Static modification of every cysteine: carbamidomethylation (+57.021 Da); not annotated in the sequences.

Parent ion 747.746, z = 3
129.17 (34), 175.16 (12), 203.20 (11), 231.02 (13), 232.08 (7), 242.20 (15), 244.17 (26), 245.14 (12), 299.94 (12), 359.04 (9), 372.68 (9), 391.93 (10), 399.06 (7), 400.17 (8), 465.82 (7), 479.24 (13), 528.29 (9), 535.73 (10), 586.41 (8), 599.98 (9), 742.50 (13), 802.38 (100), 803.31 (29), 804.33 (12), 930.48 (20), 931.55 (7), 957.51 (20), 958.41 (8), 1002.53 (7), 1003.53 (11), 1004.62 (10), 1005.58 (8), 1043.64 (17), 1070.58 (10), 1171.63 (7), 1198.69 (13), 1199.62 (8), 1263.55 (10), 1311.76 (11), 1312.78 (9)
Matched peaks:
  175.16 y1
  465.82 y8^2
  479.24 b9^2
  528.29 b5
  535.73 b10^2
  599.98 b11^2
  802.38 y7
  803.31 y7 13C
  930.48 y8
  931.55 y8 13C
  957.51 b9
  958.41 b9 13C
  1043.64 y9
  1070.58 b10
  1171.63 y10
  1198.69 b11
  1199.62 b11 13C
  1311.76 b12
  1312.78 b12 13C
Best match: AVSRNPFANIQLKPTVTNDR
Reliability: good, 90%
Modified residues: none; Theoretical neutral mass: 2240.2026 Da; Share of listed intensity explained: 56%; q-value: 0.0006; Precursor neutral mass: 2240.216 Da

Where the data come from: Organism(s): Sus scrofa domesticus. Sample conditions: strain: Duroc; material: seminal plasma extracellular vesicles; method: nano-LC C18, Orbitrap Fusion Lumos, positive mode, data-dependent acquisition. The sample was digested using trypsin. Fragmentation type: HCD. Fragment tolerance: 0.5 m/z.